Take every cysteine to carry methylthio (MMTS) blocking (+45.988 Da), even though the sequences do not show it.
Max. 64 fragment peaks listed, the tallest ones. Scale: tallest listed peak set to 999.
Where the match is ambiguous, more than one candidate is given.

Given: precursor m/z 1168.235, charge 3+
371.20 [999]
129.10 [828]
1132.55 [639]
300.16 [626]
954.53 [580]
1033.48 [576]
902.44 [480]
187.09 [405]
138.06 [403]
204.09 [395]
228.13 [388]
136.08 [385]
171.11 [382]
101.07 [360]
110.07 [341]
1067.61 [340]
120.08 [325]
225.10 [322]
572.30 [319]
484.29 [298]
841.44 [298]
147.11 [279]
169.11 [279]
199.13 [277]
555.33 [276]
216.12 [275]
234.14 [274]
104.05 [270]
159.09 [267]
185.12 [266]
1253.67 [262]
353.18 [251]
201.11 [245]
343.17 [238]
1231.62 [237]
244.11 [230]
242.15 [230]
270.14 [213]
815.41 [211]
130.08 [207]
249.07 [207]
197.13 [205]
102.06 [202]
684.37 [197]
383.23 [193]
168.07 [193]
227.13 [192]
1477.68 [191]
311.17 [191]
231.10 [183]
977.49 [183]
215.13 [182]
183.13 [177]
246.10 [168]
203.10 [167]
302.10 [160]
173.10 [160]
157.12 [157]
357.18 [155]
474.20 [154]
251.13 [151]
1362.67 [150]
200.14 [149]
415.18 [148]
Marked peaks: 102.06 [Imm-E]; 104.05 [Imm-M]; 110.07 [Imm-H]; 147.11 [y1+]; 171.11 [b2+]; 200.14 [internal-NL-CO]; 225.10 [internal-HS]; 228.13 [internal-NL]; 234.14 [y2+]; 300.16 [b3+]; 302.10 [internal-ADD]; 357.18 [b4+]; 371.20 [y3+]; 383.23 [internal-PTAI]; 474.20 [internal-DMNL]; 484.29 [y4+]; 555.33 [y5+]; 572.30 [b6+]; 684.37 [y6+]; 815.41 [y7+]; 841.44 [b9+]; 902.44 [y8+]; 954.53 [b10+]; 1033.48 [y9+]; 1067.61 [b11+]; 1132.55 [y10+]; 1231.62 [y11+]; 1253.67 [b13+]; 1362.67 [y12+]; 1477.68 [y13+]
Assignment: LGEGSKPTAIIGEIADDMNLDMVVMSMEAIHSK 99%
Modifications: none; Formula: C148H248N38O51S4; Calculated monoisotopic mass: 3501.6863 Da; Intensity explained: 53%; Cleavages seen: 21 of 32

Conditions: This one is from Solanum tuberosum. The sample: material: tuber tissue. Proteins were digested with trypsin. The mass spectrometer used for acquisition was Q Exactive.